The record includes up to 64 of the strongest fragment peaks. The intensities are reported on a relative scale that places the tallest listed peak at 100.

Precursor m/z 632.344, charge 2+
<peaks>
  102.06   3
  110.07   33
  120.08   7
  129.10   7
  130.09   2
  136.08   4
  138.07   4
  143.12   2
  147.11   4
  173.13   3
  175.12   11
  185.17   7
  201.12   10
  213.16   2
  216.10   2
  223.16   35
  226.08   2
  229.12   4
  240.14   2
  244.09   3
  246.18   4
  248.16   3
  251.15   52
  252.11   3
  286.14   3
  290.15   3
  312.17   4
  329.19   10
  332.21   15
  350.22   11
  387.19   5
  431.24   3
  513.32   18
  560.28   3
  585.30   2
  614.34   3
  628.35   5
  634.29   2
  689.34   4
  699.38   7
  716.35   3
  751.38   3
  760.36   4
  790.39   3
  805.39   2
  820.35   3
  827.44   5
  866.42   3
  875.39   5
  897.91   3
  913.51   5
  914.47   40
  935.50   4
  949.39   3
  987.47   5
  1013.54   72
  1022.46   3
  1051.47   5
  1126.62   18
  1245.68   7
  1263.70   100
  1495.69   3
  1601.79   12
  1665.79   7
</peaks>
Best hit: HLVSQADALPGR
Estimated probability: 0.99
Mods: none; Monoisotopic mass: 1262.6731 Da; Explained intensity: 57%; Bond coverage: 9 of 11; Organism: Enterobacter cloacae; Residues whose order the peaks leave open: A8-L9, P10-G11
Identified fragments: 175.12 = y1 | 329.19 = y3 | 513.32 = y5 | 628.35 = y6 | 699.38 = y7 | 827.44 = y8 | 914.47 = y9 | 1013.54 = y10 | 1126.62 = y11 | 251.15 = b2 | 350.22 = b3 | 751.38 = b7 | 935.50 = b9 | 312.17 = y3-NH3 | 332.21 = b3-H2O | 805.39 = b8-NH3 | 223.16 = a2 | 185.17 = internal LV-CO | 213.16 = internal LV | 216.10 = internal SQ | 110.07 = imm. H

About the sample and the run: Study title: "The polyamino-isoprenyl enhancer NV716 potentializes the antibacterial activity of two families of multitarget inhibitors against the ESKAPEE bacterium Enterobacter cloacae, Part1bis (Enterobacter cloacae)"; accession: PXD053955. Organism(s): Enterobacter cloacae. Conditions of this sample: strain: ATCC 23355; material: cell lysate; extract: streptavidin enrichment of click-labelled proteins. The digesting enzyme was trypsin. MS/MS acquired on Q Exactive Plus. Where isotope peaks gave a fragment's charge, it was converted to its singly charged m/z.